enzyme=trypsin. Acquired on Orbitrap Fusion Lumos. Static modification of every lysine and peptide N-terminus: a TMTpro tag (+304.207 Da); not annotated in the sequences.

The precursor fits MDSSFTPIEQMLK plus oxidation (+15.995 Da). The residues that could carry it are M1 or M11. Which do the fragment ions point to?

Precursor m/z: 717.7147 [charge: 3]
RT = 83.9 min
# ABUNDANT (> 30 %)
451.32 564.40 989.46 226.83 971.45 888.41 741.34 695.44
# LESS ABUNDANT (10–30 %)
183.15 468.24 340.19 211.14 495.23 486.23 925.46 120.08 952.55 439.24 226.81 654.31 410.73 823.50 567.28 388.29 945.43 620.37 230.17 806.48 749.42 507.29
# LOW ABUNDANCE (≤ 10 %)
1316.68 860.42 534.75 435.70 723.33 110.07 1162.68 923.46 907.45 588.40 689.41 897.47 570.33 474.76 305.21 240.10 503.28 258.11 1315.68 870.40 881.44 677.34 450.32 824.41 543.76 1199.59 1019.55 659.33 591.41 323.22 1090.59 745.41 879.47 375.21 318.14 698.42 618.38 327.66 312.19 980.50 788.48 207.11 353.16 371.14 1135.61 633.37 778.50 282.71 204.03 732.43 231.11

Assigned site M1: M[Oxidation]DSSFTPIEQMLK. The assignment to M1 agrees with b4 at 741.34, b5 at 888.41 and b6 at 989.46, while the assignment to M11 does not.

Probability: 99%
What each peak is: 120.08 [F immonium] | 183.15 [internal PI-CO] | 211.14 [internal PI] | 240.10 [internal EQ-H2O] | 258.11 [internal EQ] | 282.71 [y2++] | 305.21 [whole tag] | 312.19 [internal TPI] | 340.19 [internal PIE] | 451.32 [y1] | 468.24 [internal PIEQ] | 503.28 [b2-CH4SO] | 564.40 [y2] | 567.28 [b2] | 654.31 [b3] | 677.34 [b4-CH4SO] | 695.44 [y3] | 723.33 [b4-H2O] | 741.34 [b4] | 749.42 [y10++] | 806.48 [y4-NH3] | 823.50 [y4] | 824.41 [b5-CH4SO] | 860.42 [a5] | 870.40 [b5-H2O] | 888.41 [b5] | 925.46 [b6-CH4SO] | 952.55 [y5] | 971.45 [b6-H2O] | 989.46 [b6] | 1162.68 [y7] | 1199.59 [b8]